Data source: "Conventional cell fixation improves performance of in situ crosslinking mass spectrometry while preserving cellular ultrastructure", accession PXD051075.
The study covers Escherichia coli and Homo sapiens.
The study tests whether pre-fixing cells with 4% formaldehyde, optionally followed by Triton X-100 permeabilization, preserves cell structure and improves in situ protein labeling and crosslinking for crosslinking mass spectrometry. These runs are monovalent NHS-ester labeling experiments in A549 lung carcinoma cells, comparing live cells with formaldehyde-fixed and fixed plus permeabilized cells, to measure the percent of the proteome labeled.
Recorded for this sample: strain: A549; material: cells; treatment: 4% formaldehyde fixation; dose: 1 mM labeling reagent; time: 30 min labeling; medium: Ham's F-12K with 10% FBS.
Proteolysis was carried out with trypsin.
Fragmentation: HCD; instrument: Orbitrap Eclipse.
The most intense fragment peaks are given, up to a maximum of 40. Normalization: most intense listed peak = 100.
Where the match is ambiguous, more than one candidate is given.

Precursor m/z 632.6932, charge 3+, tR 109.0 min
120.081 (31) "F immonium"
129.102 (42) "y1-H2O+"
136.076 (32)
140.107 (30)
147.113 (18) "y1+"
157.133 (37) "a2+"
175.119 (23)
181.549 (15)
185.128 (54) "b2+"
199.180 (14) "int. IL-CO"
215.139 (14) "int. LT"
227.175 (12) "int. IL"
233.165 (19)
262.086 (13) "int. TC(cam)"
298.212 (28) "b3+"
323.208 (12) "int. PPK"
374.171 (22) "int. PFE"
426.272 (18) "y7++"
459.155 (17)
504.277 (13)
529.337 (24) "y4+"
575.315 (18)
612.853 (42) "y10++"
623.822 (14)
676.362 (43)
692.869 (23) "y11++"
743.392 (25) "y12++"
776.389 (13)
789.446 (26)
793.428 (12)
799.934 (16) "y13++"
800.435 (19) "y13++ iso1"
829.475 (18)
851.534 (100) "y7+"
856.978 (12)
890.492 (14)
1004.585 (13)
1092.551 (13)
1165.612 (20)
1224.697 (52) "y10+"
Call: IAILTC(cam)PFEPPKPK(prop)TK
Probability correct: 85%
PTMs: carbamidomethylation on C6 and propionylation on K14
Precursor mass error: -0.7 ppm
Share of listed intensity explained: 63%
Bond coverage: 8 of 15
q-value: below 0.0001
Protein match: T-complex protein 1 subunit epsilon (CCT5, P48643)
Taxon: Homo sapiens
Measured neutral mass: 1895.058 Da